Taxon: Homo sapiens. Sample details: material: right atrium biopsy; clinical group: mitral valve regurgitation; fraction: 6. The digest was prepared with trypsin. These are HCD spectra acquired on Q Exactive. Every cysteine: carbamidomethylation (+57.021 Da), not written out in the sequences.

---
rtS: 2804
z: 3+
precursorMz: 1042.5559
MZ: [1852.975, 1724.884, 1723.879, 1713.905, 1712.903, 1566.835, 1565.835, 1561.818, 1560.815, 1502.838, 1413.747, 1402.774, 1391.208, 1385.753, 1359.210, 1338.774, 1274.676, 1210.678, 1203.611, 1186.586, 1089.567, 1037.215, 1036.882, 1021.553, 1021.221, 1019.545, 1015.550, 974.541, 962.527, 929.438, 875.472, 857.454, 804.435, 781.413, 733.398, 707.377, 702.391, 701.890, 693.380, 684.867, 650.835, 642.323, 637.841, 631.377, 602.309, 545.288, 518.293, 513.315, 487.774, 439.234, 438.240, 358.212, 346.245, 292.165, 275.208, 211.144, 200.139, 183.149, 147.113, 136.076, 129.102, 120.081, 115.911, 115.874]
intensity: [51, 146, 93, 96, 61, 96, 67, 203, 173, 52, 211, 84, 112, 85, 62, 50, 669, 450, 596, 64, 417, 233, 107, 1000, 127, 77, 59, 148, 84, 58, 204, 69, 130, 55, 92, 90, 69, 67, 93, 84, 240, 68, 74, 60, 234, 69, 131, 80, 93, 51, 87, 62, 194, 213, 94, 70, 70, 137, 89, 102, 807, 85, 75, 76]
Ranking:
  RSLGVGYAAVDNPIFYKPNTAM[Oxidation]LLGDAKK (almost certain, 99%)
Calculated monoisotopic mass: 3124.6379 Da
Backbone bonds with an ion: 18 of 28
From protein: NAD(P) transhydrogenase, mitochondrial (NNT, Q13423)
Location: 1043-1071
Observed mass: 3124.646 Da
Residues the ladder does not order: R1-V5, G6-Y7, P18-T20, A21-L23, G25-D26
What each peak is: y1 = 147.113, y2 = 275.208, y3 = 346.245, y5 = 518.293, y6 = 631.377, y9 = 962.527, y12 = 1274.676, y12++ = 637.841, y13 = 1402.774, y13++ = 701.890, y14 = 1565.835, y15 = 1712.903, b5 = 513.315, b7 = 733.398, b8 = 804.435, b9 = 875.472, b9++ = 438.240, b10 = 974.541, b10++ = 487.774, b11 = 1089.567, b11++ = 545.288, b12 = 1203.611, b12++ = 602.309, b13++ = 650.835, b14 = 1413.747, b14++ = 707.377, b15 = 1560.815, b16 = 1723.879, y1-H2O = 129.102, y12-CH4SO = 1210.678, y13-CH4SO = 1338.774, y13-NH3 = 1385.753, y13-NH3++ = 693.380, b9-H2O = 857.454, b12-NH3 = 1186.586, b13-NH3++ = 642.323, precursor-CH4SO+++ = 1021.221, precursor-NH3+++ = 1036.882, int(PI-CO) = 183.149, int(AK) = 200.139, int(PI) = 211.144, int(YK) = 292.165, int(PIF) = 358.212, int(FYK) = 439.234, imm F = 120.081, imm Y = 136.076, y13++ isotope = 702.391, precursor-NH3+++ isotope = 1037.215, b15 isotope = 1561.818, y14 isotope = 1566.835, y15 isotope = 1713.905, b16 isotope = 1724.884